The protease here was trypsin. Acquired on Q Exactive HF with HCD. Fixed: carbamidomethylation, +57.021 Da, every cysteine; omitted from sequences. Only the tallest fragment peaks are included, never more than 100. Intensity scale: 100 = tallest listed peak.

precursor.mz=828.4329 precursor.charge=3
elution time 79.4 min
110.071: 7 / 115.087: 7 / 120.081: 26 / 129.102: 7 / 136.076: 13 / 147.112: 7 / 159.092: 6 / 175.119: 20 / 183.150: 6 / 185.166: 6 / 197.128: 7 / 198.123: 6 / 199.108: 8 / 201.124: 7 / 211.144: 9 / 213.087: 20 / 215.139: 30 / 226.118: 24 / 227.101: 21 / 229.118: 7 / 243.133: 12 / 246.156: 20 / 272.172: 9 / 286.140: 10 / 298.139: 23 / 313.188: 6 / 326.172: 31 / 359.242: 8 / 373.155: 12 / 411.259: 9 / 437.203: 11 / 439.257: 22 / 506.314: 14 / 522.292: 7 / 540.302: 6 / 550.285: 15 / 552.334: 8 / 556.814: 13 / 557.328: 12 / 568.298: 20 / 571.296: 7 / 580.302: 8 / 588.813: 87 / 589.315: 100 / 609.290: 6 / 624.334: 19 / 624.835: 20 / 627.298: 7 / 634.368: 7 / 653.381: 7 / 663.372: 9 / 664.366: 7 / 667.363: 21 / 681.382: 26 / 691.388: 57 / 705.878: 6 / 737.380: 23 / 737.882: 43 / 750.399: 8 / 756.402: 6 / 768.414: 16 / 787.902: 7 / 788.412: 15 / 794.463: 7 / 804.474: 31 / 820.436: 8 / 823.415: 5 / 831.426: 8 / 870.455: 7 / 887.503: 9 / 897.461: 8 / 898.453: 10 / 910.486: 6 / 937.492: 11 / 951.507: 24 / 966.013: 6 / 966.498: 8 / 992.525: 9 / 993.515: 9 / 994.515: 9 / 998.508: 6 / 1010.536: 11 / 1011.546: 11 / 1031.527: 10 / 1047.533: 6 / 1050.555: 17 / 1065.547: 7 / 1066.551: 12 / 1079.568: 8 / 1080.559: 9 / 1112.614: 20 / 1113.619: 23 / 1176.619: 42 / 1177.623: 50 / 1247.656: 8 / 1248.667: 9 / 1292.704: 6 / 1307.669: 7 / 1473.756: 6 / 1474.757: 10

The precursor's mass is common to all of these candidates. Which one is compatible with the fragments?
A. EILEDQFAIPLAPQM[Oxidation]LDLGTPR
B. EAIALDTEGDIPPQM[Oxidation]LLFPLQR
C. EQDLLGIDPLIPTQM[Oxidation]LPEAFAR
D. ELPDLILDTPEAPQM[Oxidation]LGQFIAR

(D)
Looking at matched b and y ions, we get 5 for A, 3 for B, 3 for C and 23 for D.

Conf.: firm, 99%
Assignments: y1 +R = 175.119 | y2 +A = 246.156 | y3 +I = 359.242 | y4 +F = 506.314 | y5 +Q = 634.368 | y6 +G = 691.388 | y7 +L = 804.474 | y8 +M[Oxidation] = 951.507 | y9 +Q = 1079.568 | y10 +P = 1176.619 | y10^2 = 588.813 | y11 +A = 1247.656 | y11^2 = 624.334 | y13 +PE = 1473.756 | y13^2 = 737.380 | y14^2 +T = 787.902 | y21^2 = 1177.623 | b2 +EL = 243.133 | b5 +PDL = 568.298 | b6 +I = 681.382 | b7 +L = 794.463 | b9 +DT = 1010.536 | b12 +PEA = 1307.669 | y10-CH4SO = 1112.614 | y10-CH4SO^2 = 556.814 | y10-NH3^2 = 580.302 | b4-H2O = 437.203 | b5-H2O = 550.285 | b6-H2O = 663.372 | b9-H2O = 992.525 | a2 = 215.139 | a5 = 540.302 | int LP-CO = 183.150 | int PQ-CO = 198.123 | int TP = 199.108 | int DL-CO = 201.124 | int LP = 211.144 | int PD = 213.087 | int PQ = 226.118 | int PE = 227.101 | int DL = 229.118 | int PEA = 298.139 | int LPD = 326.172 | int PQM[Oxidation] = 373.155 | int LPDL = 439.257 | int PDLILD = 667.363 | imm F = 120.081 | y10^2 M+1 = 589.315 | y11^2 M+1 = 624.835 | b9 M+1 = 1011.546 | y10-CH4SO M+1 = 1113.619 | y11 M+1 = 1248.667 | y13 M+1 = 1474.757